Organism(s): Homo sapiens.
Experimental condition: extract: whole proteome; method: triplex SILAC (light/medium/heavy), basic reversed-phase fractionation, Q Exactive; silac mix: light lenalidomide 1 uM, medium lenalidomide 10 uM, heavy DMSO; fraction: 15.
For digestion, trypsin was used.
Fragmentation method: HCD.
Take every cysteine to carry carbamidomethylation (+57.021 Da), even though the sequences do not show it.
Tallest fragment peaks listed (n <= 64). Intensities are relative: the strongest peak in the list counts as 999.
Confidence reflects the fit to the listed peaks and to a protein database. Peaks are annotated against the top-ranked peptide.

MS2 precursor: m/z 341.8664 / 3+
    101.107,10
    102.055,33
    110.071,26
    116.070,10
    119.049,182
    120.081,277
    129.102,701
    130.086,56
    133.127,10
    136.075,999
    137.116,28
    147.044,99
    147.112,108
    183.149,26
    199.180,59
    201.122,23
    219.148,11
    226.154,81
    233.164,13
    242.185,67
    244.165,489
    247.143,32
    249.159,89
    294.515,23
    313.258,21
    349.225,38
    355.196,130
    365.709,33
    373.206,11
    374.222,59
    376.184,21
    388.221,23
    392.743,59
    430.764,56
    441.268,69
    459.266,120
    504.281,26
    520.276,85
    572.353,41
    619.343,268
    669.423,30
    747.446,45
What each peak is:
136.08 → imm(Y)
129.10 → y1-H2O
244.17 → y2
120.08 → imm(F)
619.34 → y5
355.20 → y3-H2O
147.11 → y1
249.16 → a2
520.28 → y4
226.15 → y2-H2O
242.19 → LK internal
374.22 → y6++
130.09 → y1-NH3
430.76 → y7++
102.06 → imm(E)
365.71 → y6-NH3++
247.14 → VF internal
504.28 → KVFE internal
388.22 → b3-NH3
376.18 → VFE internal
373.21 → y3
219.15 → VF-CO internal
101.11 → imm(K)
Putative IDs:
1. YLKVFEPK, 99%
PTMs: none
Formula: C51H78N10O12
Taxon: Homo sapiens
Residues the ladder does not order: none